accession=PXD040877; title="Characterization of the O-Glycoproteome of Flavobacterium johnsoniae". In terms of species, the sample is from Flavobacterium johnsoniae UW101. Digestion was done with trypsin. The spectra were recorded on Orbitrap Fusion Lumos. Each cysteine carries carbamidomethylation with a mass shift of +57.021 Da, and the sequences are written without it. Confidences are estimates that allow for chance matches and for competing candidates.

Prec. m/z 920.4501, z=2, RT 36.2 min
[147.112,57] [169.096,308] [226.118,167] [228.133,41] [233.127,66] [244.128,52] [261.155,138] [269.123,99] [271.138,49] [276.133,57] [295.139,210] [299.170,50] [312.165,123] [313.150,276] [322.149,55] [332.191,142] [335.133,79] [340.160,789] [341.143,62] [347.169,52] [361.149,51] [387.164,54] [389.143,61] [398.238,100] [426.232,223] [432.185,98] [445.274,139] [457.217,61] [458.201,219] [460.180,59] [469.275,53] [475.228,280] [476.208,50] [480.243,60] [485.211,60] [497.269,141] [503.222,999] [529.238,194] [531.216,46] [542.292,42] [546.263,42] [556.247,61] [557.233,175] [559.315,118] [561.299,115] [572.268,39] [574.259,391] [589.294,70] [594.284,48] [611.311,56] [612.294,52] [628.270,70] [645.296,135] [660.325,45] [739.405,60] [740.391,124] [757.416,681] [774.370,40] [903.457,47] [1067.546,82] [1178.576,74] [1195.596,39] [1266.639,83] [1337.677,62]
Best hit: (+26)-AAGNYAAQFYPTNLANK (prob. 90%)
Modified residues: an acetaldehyde adduct on the N-terminus; Precursor mass error: -5.2 ppm; Matched intensity: 81%; Backbone bonds with an ion: 13 of 16; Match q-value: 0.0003; Taxon: Flavobacterium johnsoniae
Peak annotations: {"147.11": "y1", "261.16": "y2", "332.19": "y3", "445.27": "y4", "559.32": "y5", "757.42": "y7", "1067.55": "y9", "1195.60": "y10", "1266.64": "y11", "1337.68": "y12", "169.10": "b2", "226.12": "b3", "340.16": "b4", "503.22": "b5", "574.26": "b6", "645.30": "b7", "244.13": "y2-NH3", "542.29": "y5-NH3", "739.41": "y7-H2O", "740.39": "y7-NH3", "903.46": "y8-NH3", "1178.58": "y10-NH3", "589.29": "y10-H2O++", "322.15": "b4-H2O", "485.21": "b5-H2O", "556.25": "b6-H2O", "557.23": "b6-NH3", "628.27": "b7-NH3", "312.17": "a4", "475.23": "a5", "546.26": "a6", "228.13": "NL internal", "271.14": "AAQ internal", "276.13": "QF internal", "295.14": "PTN-H2O internal", "299.17": "NLA internal", "313.15": "PTN internal", "335.13": "GNY internal", "347.17": "AQF internal", "426.23": "PTNL internal", "476.21": "YPTN internal", "497.27": "PTNLA internal", "611.31": "PTNLAN internal"}